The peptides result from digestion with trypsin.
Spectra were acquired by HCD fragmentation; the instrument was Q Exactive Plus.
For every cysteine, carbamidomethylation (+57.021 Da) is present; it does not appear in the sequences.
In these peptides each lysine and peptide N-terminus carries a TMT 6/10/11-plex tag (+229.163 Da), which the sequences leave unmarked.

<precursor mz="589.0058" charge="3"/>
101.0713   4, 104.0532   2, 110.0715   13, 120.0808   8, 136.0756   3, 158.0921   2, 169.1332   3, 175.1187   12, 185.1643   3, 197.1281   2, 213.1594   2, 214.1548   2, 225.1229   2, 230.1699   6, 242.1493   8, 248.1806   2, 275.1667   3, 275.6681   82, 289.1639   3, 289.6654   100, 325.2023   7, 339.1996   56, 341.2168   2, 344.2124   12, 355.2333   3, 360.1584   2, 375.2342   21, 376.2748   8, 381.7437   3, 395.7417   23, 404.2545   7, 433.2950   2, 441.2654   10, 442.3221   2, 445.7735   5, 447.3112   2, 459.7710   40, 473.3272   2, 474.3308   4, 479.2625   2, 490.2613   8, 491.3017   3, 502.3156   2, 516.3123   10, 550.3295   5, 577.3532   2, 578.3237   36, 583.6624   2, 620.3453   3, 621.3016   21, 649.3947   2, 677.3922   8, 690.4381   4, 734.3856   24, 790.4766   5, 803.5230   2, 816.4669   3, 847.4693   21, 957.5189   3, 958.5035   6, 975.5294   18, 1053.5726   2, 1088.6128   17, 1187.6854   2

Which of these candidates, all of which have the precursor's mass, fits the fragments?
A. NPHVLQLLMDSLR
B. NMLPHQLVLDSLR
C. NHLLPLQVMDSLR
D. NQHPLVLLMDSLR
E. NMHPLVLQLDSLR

NPHVLQLLMDSLR, listed as A. Matches (b and y ions) = 19 for A, 4 for B, 5 for C, 9 for D and 5 for E.

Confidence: near certain, 99%
Labelled peaks: 101.0713: immonium Q, 104.0532: immonium M, 110.0715: immonium H, 158.0921: y1-NH3, 175.1187: y1, 185.1643: internal-VL-CO, 213.1594: internal-VL, 214.1548: internal-LQ-CO, 230.1699: cleaved tag, 242.1493: internal-LQ, 289.6654: b3 2+, 339.1996: b4 2+, 341.2168: internal-VLQ, 344.2124: b1, 355.2333: internal-LQL, 360.1584: internal-LMD, 375.2342: y3, 395.7417: b5 2+, 441.2654: b2, 459.7710: b6 2+, 479.2625: y8-H2O 2+, 490.2613: y4, 516.3123: b7 2+, 550.3295: a3, 578.3237: b3, 621.3016: y5, 649.3947: a4, 677.3922: b4, 734.3856: y6, 790.4766: b5, 847.4693: y7, 957.5189: y8-H2O, 958.5035: y8-NH3, 975.5294: y8, 1088.6128: y9, 1187.6854: y10